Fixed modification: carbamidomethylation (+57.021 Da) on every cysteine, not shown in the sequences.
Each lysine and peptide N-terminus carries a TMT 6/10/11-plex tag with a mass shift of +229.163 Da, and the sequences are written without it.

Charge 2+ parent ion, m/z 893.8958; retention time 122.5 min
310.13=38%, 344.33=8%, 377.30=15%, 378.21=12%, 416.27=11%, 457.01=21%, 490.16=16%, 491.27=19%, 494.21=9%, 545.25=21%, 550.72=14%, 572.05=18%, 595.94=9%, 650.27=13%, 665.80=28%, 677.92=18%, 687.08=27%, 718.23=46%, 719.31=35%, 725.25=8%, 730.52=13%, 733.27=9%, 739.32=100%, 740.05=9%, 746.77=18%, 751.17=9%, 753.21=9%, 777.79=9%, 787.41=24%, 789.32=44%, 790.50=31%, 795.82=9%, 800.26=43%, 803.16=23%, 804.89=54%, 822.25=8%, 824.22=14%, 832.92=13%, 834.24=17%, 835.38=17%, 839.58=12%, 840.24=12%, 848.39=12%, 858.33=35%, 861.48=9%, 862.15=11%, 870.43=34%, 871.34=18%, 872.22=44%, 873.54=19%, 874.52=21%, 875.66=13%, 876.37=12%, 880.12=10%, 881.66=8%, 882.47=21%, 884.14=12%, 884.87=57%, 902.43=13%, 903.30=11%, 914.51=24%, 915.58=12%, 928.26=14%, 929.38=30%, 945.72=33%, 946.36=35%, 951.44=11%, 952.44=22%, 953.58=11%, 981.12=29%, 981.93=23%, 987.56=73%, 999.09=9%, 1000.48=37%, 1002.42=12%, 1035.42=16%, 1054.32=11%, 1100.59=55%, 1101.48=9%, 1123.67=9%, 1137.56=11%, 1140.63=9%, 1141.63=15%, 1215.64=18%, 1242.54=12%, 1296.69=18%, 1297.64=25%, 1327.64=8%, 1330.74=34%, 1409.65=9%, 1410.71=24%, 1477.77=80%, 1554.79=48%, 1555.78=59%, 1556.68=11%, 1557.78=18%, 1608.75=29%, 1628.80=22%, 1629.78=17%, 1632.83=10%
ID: SVENQAELDDFMC, probability 99%
Calculated monoisotopic mass: 1785.7752 Da
Error: +1.0 ppm
Bonds covered: 10 of 12
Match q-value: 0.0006
Source protein: phosphopyruvate hydratase (PAPYR_1396, A0SNX4)
Protein positions: 82-94
Organism: Paratrimastix pyriformis
Observed mass: 1785.777 Da
Specificity: one end was not made by the enzyme
Order taken from the database: S1-V2, N4-Q5
What each peak is: 310.13 [y2], 416.27 [b2], 545.25 [b3], 787.41 [b5], 800.26 [y6], 884.87 [precursor-H2O^2], 929.38 [y7], 987.56 [b7], 1000.48 [y8], 1100.59 [b8], 1101.48 [b8+i], 1215.64 [b9], 1242.54 [y10], 1330.74 [b10], 1477.77 [b11], 1608.75 [b12]

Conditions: Species: Paratrimastix pyriformis. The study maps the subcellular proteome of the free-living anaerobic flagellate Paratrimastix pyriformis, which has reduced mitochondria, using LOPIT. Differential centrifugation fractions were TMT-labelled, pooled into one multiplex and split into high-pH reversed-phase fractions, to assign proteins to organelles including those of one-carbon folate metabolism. Protein digestion was performed with trypsin. MS instrument: Orbitrap Fusion | fragmentation: CID. Fragment m/z values are accurate only to about 0.5.